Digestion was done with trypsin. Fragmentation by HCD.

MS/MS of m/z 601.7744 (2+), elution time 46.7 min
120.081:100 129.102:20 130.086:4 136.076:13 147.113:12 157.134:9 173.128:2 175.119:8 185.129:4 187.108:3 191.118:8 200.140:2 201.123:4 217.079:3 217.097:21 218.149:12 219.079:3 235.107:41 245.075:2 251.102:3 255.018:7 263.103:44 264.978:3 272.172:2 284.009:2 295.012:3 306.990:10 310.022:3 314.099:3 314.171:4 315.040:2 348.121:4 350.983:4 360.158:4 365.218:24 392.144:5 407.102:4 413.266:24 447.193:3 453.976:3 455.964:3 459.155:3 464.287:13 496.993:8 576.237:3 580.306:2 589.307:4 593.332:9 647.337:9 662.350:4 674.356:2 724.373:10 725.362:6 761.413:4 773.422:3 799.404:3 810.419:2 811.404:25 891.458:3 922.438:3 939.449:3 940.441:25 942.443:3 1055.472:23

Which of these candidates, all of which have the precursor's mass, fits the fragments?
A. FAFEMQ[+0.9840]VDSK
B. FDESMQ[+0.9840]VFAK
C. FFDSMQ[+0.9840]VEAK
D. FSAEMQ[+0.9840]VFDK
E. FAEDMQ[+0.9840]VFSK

Answer: B (FDESMQ[+0.9840]VFAK).

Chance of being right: 0.99
Annotated peaks:
120.081  imm(F)
129.102  y1-H2O
130.086  y1-NH3
147.113  y1
200.140  y2-H2O
201.123  y2-NH3
218.149  y2
219.079  SM internal
235.107  a2
245.075  DE internal
263.103  b2
348.121  ESM internal
360.158  MQ[+0.9840]V internal
365.218  y3
392.144  b3
447.193  SMQ[+0.9840]V internal
464.287  y4
593.332  y5
724.373  y6
811.404  y7
922.438  y8-H2O
940.441  y8
1055.472  y9